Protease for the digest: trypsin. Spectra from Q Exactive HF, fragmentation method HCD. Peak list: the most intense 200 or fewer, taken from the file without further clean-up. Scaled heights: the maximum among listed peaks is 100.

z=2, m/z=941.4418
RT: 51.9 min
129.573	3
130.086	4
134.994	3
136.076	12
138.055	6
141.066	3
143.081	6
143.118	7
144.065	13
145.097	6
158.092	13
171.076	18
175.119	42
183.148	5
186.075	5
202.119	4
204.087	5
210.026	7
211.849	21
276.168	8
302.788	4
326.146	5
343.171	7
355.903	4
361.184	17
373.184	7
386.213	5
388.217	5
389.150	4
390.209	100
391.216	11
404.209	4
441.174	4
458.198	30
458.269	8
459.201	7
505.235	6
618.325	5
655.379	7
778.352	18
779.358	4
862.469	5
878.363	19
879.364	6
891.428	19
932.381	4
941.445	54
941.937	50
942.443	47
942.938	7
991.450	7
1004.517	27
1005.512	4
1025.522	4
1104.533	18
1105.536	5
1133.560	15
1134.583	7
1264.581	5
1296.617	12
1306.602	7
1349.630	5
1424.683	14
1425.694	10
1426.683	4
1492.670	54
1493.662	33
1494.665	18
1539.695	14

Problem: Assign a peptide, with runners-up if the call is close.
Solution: ADRDQYELLC(+57.02)LDNTR
Estimated probability: 0.99
Not ruled out: none

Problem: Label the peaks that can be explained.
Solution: 136.076: imm(Y), 158.092: y1-NH3, 175.119: y1, 276.168: y2, 326.146: b3-NH3, 343.171: b3, 373.184: y3-NH3, 389.150: internal C(+57.02)LD, 390.209: y3, 391.216: y3 13C, 441.174: b4-NH3, 458.198: b4, 459.201: b4 13C, 505.235: y4, 618.325: y5, 778.352: y6, 779.358: y6 13C, 878.363: b7, 879.364: b7 13C, 891.428: y7, 941.445: precursor++, 991.450: b8, 1004.517: y8, 1005.512: y8 13C, 1104.533: b9, 1105.536: b9 13C, 1133.560: y9, 1296.617: y10, 1424.683: y11, 1425.694: y11 13C, 1492.670: b12, 1493.662: b12 13C, 1494.665: b12 13C2, 1539.695: y12